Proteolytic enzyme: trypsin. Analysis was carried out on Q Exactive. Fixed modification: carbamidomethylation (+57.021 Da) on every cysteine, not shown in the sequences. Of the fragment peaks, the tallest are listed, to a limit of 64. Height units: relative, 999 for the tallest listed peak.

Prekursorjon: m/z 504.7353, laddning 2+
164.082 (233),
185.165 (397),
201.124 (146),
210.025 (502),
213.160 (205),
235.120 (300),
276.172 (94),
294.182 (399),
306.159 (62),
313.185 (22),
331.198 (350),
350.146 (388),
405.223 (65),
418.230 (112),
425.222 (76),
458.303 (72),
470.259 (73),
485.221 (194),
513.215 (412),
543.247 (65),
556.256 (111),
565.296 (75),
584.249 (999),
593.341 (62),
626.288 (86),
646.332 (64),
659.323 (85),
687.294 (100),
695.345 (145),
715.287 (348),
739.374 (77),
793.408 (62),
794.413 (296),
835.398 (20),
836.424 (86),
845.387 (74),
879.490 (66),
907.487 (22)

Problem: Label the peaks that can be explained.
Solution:
294.182 y2
425.222 y3
659.323 y5
845.387 y7
164.082 b1
235.120 b2
350.146 b3
513.215 b4
584.249 b5
715.287 b6
276.172 y2-H2O
556.256 a5
687.294 a6

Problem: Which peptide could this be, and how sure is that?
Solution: [Delta:H(2)C(2)]-HADYAMFK [fairly high, 90%]

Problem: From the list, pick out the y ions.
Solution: y2, y3, y5 and y7.

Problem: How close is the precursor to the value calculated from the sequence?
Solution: Against the calculated m/z of 504.7340, the error is +2.5 ppm.

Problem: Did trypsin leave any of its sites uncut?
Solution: It has none.

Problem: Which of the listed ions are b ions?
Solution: b1, b2, b3, b4, b5 and b6.